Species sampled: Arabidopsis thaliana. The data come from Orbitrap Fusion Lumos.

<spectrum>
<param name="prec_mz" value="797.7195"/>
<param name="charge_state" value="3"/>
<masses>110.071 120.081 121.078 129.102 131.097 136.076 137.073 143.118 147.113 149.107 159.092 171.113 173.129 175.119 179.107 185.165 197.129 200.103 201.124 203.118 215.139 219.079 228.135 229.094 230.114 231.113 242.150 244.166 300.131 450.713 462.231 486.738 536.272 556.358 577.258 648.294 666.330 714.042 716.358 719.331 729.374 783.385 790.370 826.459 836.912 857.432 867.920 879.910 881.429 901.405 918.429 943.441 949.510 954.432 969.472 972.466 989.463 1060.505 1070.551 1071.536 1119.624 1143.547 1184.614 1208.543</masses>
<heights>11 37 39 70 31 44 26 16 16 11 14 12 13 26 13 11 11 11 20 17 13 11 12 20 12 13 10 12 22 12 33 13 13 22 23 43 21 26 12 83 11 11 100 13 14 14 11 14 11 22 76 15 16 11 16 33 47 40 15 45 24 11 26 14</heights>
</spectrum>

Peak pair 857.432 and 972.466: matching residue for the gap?
Gap of 115.034 observed, consistent with residue mass 115.027 for aspartate (D).

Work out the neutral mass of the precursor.
(m/z − 1.00728) × 3 = 2390.137 Da.

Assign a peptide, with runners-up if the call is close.
- KISDGDLQDVLM[Oxidation]AAQAAADSAER (confidence 99%)

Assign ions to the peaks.
- 173.129: internal-IS-CO
- 175.119: y1
- 200.103: internal-AQ
- 201.124: internal-IS
- 219.079: internal-M[Oxidation]A
- 242.150: internal-LQ
- 450.713: y9-H2O++
- 462.231: y4
- 486.738: b9++
- 536.272: b10++
- 577.258: y5
- 648.294: y6
- 666.330: b12++
- 719.331: y7
- 729.374: b7
- 790.370: y8
- 836.912: b16++
- 857.432: b8
- 879.910: y17-NH3++
- 901.405: y9-NH3
- 918.429: y9
- 972.466: b9
- 989.463: y10
- 1060.505: y11
- 1071.536: b10
- 1143.547: y12-CH4SO
- 1184.614: b11